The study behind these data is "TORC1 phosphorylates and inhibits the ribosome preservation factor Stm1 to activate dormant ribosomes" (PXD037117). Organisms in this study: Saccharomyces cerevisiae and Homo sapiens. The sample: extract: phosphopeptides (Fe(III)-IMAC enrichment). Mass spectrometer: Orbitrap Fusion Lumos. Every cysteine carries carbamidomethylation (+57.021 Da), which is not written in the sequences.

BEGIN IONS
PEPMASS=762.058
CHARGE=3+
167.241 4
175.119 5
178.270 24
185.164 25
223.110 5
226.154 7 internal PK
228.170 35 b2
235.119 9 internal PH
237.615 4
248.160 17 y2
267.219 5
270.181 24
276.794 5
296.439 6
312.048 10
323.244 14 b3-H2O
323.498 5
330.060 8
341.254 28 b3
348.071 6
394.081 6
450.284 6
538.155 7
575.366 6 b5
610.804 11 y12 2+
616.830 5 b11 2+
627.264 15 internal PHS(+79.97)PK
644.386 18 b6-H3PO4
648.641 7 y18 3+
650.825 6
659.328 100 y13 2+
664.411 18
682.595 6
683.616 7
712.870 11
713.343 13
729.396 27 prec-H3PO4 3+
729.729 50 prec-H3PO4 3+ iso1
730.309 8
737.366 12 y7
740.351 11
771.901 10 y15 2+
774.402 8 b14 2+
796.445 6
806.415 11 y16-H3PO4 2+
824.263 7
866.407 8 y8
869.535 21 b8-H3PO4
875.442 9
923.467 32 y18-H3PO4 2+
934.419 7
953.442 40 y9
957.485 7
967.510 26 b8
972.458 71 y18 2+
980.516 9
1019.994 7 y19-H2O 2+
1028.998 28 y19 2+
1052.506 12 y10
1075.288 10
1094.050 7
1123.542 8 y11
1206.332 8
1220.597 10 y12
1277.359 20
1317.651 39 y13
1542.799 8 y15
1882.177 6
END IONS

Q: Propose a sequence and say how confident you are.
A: VKLPHS(+79.97)PKPPAVSEASTTETK (confident, 99%)